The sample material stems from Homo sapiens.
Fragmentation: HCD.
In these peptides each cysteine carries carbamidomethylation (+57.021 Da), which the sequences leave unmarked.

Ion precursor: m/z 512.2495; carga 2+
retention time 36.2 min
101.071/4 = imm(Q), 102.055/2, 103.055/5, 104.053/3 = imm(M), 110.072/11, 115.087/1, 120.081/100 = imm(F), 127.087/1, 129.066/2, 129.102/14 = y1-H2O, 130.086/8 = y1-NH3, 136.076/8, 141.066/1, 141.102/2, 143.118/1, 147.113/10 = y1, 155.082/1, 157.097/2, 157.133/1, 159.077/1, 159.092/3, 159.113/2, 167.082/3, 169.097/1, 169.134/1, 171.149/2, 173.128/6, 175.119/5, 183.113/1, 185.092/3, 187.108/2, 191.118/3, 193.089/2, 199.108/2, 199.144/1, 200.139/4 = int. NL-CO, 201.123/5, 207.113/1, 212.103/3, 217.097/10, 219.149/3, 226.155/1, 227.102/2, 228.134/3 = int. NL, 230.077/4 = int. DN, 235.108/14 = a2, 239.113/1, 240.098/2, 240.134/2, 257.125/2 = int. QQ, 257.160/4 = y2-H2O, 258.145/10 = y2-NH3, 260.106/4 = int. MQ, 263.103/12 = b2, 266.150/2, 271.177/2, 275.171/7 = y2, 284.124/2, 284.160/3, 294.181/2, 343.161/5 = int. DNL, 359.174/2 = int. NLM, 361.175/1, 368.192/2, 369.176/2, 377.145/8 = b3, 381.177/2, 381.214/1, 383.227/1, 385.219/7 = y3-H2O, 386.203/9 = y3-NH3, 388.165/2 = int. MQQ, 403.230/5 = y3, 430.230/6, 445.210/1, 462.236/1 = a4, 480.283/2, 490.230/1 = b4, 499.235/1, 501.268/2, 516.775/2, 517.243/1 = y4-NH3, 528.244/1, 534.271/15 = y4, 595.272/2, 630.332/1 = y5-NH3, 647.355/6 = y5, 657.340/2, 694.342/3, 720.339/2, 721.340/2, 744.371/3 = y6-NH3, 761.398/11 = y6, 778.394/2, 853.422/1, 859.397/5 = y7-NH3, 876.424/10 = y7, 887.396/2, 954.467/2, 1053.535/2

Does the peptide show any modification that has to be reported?
No, none to report.

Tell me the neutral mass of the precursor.
A neutral mass of 1022.484 Da follows from (m/z − 1.00728) × 2.

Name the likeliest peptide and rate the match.
FDNLMQQK
Match confidence: very high, 99%
Runners-up: none found

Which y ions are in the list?
y1, y2, y3, y4, y5, y6 and y7.

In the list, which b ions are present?
b2, b3 and b4.

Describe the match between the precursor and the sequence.
The m/z should be 512.2500 in theory, so the error is -1.0 ppm.